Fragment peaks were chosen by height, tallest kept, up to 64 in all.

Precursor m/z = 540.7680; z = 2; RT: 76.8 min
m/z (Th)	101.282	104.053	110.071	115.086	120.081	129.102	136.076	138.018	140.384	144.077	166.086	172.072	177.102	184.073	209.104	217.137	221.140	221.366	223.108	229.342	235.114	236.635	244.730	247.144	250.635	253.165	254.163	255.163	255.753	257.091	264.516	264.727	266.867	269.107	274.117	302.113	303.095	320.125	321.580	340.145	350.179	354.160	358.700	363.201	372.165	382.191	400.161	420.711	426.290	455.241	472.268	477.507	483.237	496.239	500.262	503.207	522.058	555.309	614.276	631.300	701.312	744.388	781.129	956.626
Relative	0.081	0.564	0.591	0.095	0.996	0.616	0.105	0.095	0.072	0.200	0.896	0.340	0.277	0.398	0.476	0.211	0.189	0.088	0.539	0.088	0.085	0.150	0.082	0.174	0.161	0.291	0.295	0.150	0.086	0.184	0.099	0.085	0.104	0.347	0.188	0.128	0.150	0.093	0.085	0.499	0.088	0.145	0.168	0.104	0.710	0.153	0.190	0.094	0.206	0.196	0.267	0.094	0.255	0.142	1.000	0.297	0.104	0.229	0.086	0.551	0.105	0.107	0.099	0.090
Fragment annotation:
* 166.09 = y1 +F
* 223.11 = y2 +G
* 363.20 = b3 +KYA
* 500.26 = b4 +H
* 250.64 = b4^2
* 631.30 = b5 +M
* 744.39 = b6 +I
* 320.13 = y3-NH3
* 701.31 = y6-NH3
* 483.24 = b4-NH3
* 614.28 = b5-NH3
* 420.71 = b7-H2O^2
* 472.27 = a4
* 340.15 = internal AHM
* 372.17 = internal YAH
* 382.19 = internal HMI
* 503.21 = internal YAHM
* 104.05 = immonium M
* 110.07 = immonium H
* 120.08 = immonium F
* 136.08 = immonium Y
Hits: {"KYAHMINGF": "high"}
Modifications: none
Chemical formula: C50H73N13O12S
Monoisotopic mass: 1079.5222 Da
Error: -0.7 ppm
Cleavages seen: 6 of 8
Protein match: Adenylosuccinate synthetase isozyme 2 (ADSS2, P30520)
Taxon: Homo sapiens
Neutral mass: 1079.521 Da

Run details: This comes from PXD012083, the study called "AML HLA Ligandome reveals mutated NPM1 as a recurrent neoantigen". The material is from Homo sapiens. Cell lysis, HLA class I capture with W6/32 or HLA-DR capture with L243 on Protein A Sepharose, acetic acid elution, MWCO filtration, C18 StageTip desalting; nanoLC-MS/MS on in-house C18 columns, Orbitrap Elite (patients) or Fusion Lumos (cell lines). Sample details: material: peripheral blood mononuclear cells; clinical group: acute myeloid leukemia; extract: HLA-bound peptides (immunoprecipitation). Keep in mind that nobody digested this sample with a protease before measuring it. These are HCD spectra.